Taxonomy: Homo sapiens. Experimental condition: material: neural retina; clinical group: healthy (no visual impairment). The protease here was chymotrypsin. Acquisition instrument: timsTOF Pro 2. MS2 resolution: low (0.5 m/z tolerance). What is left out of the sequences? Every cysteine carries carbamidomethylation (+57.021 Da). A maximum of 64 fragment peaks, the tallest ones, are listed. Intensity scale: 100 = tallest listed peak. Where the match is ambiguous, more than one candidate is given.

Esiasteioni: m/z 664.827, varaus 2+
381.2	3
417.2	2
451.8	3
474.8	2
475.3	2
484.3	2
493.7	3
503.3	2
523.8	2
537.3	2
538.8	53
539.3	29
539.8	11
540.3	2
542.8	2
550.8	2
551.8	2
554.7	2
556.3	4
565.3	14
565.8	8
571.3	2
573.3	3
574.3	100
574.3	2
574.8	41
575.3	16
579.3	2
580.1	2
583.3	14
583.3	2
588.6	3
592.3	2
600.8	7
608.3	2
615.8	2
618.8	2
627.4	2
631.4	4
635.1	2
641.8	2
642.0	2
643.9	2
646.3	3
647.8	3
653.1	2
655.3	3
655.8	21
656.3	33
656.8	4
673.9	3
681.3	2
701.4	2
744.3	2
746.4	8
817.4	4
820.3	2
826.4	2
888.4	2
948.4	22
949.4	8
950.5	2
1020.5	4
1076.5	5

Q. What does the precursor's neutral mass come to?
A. It comes to 1327.639 Da, via (m/z − 1.00728) × 2.

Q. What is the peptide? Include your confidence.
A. KGTSKEDAMKAY
Assignment confidence: 99%
Runners-up: -

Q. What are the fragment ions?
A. 574.3 is b11^2, 538.8 is b10^2, 948.4 is b9, 655.8 is p-H2O^2, 565.3 is y5-H2O, 583.3 is y5, 746.4 is b7, 949.4 is b9 13C, 600.8 is y11^2, 1076.5 is b10, 817.4 is b8, 631.4 is b6, 381.2 is y3, 484.3 is b5-H2O

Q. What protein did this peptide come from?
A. Acyl-CoA-binding protein (DBI, P07108), residues 63 to 74.

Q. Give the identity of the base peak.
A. Assignment for m/z 574.3: b11^2, i.e. the first 11 residues (KGTSKEDAMKA), charge 2+.